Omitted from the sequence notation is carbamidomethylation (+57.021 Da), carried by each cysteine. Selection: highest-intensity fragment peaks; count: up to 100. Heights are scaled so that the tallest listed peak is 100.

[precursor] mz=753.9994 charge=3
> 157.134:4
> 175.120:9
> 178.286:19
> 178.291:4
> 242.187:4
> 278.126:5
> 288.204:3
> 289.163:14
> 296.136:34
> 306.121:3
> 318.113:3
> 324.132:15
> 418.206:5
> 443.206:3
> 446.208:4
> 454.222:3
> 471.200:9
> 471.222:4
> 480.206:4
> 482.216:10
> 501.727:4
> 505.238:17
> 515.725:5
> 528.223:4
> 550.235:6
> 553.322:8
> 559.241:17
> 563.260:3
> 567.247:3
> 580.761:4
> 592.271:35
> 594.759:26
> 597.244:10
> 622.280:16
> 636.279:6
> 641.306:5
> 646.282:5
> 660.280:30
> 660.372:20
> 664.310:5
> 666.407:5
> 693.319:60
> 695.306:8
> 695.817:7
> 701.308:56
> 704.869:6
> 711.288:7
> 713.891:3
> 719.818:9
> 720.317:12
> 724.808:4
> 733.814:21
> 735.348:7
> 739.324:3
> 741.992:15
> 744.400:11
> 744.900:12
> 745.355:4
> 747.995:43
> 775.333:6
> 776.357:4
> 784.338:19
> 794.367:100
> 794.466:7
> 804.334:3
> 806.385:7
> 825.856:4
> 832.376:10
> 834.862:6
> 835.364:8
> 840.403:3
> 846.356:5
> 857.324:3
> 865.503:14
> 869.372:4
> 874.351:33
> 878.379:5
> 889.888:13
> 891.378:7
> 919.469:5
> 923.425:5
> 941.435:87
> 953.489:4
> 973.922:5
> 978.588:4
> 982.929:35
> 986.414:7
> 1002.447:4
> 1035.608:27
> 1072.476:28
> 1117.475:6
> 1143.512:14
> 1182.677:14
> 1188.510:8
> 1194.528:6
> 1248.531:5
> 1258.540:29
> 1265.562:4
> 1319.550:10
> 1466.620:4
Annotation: 175.12 is y1, 289.16 is y2, 418.21 is y3, 505.24 is y4, 592.27 is y5, 693.32 is y6, 794.37 is y7, 941.44 is y8, 471.22 is y8++, 1072.48 is y9, 1143.51 is y10, 1258.54 is y11, 832.38 is y14++, 889.89 is y15++, 982.93 is y16++, 701.31 is y17+++, 720.32 is y18+++, 296.14 is b3, 482.22 is b4, 597.24 is b5, 711.29 is b6, 874.35 is b7, 1002.45 is b8, 501.73 is b8++, 1117.48 is b9, 559.24 is b9++, 1188.51 is b10, 594.76 is b10++, 1319.55 is b11, 660.28 is b11++, 1466.62 is b12, 733.81 is b12++, 784.34 is b13++, 834.86 is b14++, 878.38 is b15++, 986.41 is b17++, 776.36 is y7-H2O, 923.43 is y8-H2O, 563.26 is y10-H2O++, 973.92 is y16-H2O++, 278.13 is b3-H2O, 857.32 is b7-NH3, 550.24 is b9-H2O++, 724.81 is b12-H2O++, 775.33 is b13-H2O++, 825.86 is b14-H2O++, 869.37 is b15-H2O++, 454.22 is a4, 846.36 is a7, 748.00 is parent-H2O+++, 318.11 is DAM internal, 446.21 is KDAM internal, 835.36 is b14++ 13C
Assignment: TGHWDNYKDAMFTTSSENR [99%]
Mods: none; Monoisotopic mass: 2258.9651 Da; Precursor mass error: +5.0 ppm; Bonds covered: 18 of 18; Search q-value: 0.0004; Protein: Threonine--tRNA ligase (thrS, Q8XE27); Taxon: Escherichia coli; Precursor neutral mass: 2258.976 Da; Order not shown by the fragments: none

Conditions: Derived from Escherichia coli. The sample: fraction: peptide SEC fraction 11. Digestion was done with trypsin. MS2 spectra: HCD, acquired on Orbitrap Fusion Lumos.